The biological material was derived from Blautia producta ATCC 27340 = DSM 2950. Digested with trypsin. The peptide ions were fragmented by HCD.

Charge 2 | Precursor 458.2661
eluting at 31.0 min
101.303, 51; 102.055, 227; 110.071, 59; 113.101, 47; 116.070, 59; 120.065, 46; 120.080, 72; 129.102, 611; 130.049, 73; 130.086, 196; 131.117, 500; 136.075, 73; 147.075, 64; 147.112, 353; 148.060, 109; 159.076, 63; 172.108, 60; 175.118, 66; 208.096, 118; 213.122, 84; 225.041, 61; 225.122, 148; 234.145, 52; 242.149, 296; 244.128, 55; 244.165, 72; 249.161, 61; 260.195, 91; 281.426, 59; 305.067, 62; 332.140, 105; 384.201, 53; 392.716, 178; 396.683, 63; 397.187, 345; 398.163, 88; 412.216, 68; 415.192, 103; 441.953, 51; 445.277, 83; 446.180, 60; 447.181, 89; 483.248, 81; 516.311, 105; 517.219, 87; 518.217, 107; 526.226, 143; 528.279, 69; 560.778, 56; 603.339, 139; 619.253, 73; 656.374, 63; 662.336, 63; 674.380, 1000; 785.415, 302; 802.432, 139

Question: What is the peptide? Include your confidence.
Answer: LQASANALK - 0.99

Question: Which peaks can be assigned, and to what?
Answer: 129.10 [y1-H2O], 130.09 [y1-NH3], 147.11 [y1], 159.08 [internal-AS], 225.12 [b2-NH3], 242.15 [b2], 260.20 [y2], 392.72 [y8-H2O++], 445.28 [y4], 516.31 [y5], 603.34 [y6], 656.37 [y7-H2O], 674.38 [y7], 785.42 [y8-NH3], 802.43 [y8]

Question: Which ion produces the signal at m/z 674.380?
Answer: The peak at m/z 674.380 is y7: the last 7 residues (ASANALK), charge 1+.

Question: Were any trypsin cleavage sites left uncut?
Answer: There are none.

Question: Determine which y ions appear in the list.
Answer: y1, y2, y4, y5, y6, y7 and y8.